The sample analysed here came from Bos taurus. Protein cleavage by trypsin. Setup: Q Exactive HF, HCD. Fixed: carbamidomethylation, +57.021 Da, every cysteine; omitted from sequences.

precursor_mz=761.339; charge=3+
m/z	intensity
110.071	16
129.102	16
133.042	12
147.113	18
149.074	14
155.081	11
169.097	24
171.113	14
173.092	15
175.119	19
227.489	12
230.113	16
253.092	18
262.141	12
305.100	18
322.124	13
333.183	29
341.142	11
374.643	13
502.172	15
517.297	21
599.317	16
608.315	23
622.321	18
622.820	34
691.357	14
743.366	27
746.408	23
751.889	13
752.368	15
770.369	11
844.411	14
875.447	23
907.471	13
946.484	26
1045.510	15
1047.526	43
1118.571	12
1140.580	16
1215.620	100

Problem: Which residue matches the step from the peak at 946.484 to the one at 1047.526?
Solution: Gap: 101.042 | Match: threonine (T) | Residue mass: 101.048

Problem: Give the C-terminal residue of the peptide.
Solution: Lysine, symbol K.

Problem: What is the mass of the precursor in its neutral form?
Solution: M = (m/z − 1.00728) × 3 = 2280.995 Da.

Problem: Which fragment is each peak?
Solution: y1 (147.113) | y2 (262.141) | y5 (517.297) | y7 (746.408) | y8 (875.447) | y9 (946.484) | y10 (1047.526) | y11 (1118.571) | y12 (1215.620) | y12 2+ (608.315) | b2 (305.100) | y1-H2O (129.102) | y12-H2O 2+ (599.317) | int(AT-H2O) (155.081) | int(PA) (169.097) | int(AT) (173.092) | int(TQ) (230.113) | C(cam) immonium (133.042)

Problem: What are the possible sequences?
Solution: (+42.01)-MMCGGTSATQPATAETQAIADK - 0.99